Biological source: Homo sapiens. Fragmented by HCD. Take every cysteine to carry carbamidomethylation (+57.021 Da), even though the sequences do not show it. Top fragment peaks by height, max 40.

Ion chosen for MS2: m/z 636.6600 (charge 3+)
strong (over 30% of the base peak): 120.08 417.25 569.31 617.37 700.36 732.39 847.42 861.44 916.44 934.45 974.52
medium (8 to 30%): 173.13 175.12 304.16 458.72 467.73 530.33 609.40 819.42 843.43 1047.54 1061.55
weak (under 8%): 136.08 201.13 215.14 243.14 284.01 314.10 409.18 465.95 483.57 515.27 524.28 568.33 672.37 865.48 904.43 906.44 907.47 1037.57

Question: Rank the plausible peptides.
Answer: RPVSEMFSLEDSIIER, 0.99

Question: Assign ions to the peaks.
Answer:
120.08 → immonium F
173.13 → int. SL-CO
175.12 → y1
201.13 → int. SL
215.14 → int. LE-CO
243.14 → int. LE
304.16 → y2
417.25 → y3
458.72 → b8-H2O²⁺
467.73 → b8²⁺
515.27 → b9-H2O²⁺
530.33 → y4
569.31 → b5
617.37 → y5
700.36 → b6
732.39 → y6
843.43 → y7-H2O
847.42 → b7
861.44 → y7
916.44 → b8-H2O
934.45 → b8
974.52 → y8
1047.54 → b9
1061.55 → y9

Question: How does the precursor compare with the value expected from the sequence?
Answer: Calculated m/z 636.6559 implies an error of +6.4 ppm.